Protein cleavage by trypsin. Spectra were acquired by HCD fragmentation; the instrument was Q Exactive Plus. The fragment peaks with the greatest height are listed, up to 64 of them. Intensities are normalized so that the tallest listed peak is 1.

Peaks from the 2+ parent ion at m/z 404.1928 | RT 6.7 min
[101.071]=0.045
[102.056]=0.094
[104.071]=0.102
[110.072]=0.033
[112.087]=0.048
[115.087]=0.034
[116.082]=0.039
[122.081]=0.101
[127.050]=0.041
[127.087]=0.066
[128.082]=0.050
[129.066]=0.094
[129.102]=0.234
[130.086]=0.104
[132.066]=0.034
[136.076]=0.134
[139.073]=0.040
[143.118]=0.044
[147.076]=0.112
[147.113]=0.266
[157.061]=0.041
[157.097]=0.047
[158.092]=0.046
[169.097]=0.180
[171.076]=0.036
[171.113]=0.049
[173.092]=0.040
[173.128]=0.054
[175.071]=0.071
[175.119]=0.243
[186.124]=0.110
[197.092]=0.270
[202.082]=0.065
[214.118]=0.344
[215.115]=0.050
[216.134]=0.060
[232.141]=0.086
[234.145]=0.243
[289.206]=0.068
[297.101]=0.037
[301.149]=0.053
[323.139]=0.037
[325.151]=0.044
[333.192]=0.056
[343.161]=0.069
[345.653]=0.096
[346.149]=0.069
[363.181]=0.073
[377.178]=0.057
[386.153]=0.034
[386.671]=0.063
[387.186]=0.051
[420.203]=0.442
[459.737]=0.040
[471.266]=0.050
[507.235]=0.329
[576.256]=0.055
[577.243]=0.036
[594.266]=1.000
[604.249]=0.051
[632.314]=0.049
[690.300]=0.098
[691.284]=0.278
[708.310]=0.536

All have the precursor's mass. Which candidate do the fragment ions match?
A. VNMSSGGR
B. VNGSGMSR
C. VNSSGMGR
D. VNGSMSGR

It's C: VNSSGMGR.

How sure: very high
Explained peaks: 594.27 y6, 708.31 y7, 420.20 y4, 214.12 b2, 507.24 y5, 691.28 y7-NH3, 197.09 b2-NH3, 175.12 y1, 147.08 int SS-CO, 186.12 a2, 690.30 y7-H2O, 345.65 y7-H2O 2+, 232.14 y2, 363.18 y3, 175.07 int SS, 202.08 int NS, 301.15 b3, 215.12 y2-NH3, 112.09 immonium R-NH3, 158.09 y1-NH3, 157.06 int SS-H2O, 577.24 y6-NH3